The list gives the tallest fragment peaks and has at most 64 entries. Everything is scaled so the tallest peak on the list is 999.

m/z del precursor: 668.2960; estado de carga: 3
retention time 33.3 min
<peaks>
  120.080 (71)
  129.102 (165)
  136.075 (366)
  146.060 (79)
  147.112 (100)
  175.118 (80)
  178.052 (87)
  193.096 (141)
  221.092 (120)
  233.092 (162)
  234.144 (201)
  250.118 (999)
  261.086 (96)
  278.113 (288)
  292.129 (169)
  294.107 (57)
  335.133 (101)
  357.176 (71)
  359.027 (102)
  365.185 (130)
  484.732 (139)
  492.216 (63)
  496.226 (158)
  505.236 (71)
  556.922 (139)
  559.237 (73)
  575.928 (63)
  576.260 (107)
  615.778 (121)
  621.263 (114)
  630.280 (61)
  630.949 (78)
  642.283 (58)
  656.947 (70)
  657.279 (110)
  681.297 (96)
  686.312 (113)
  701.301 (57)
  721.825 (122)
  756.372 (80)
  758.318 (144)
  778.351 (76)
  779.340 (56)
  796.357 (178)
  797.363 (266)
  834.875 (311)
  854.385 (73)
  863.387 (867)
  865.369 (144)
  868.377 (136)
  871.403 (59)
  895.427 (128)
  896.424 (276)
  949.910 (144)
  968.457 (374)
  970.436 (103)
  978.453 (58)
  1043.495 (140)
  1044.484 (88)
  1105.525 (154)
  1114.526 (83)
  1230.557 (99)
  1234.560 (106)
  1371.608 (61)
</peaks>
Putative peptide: NYGPEAHEHPDFIMMSK [99%]
Modified residues: none | Calculated mass: 2001.8713 Da | Precursor mass error: -2.6 ppm | Share of listed intensity explained: 58% | Observed mass: 2001.866 Da
Interpreted peaks: imm(F) (120.080); y1-H2O (129.102); imm(Y) (136.075); y1 (147.112); y2 (234.144); a2 (250.118); b2-NH3 (261.086); b2 (278.113); b3 (335.133); y3 (365.185); y8++ (484.732); y4 (496.226); y14+++ (556.922); y15+++ (575.928); y15+++ isotope (576.260); y16+++ (630.280); y11++ (686.312); int PEAHEH (701.301); y12++ (721.825); y6 (756.372); y14++ (834.875); y7-NH3 (854.385); y15++ (863.387); y7 (871.403); y8 (968.457); y9 (1105.525); y10 (1234.560); y11 (1371.608)
Probably mixed in: GYAFVQYSNER, 2+, precursor 667.31. Ions: y1 (175.118); b2 (221.092); b3 (292.129); y4 (505.236); y6 (796.357); y7 (895.427)

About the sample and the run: The sample was digested using trypsin. Fragmentation was carried out by HCD, with LTQ Orbitrap Elite as the instrument.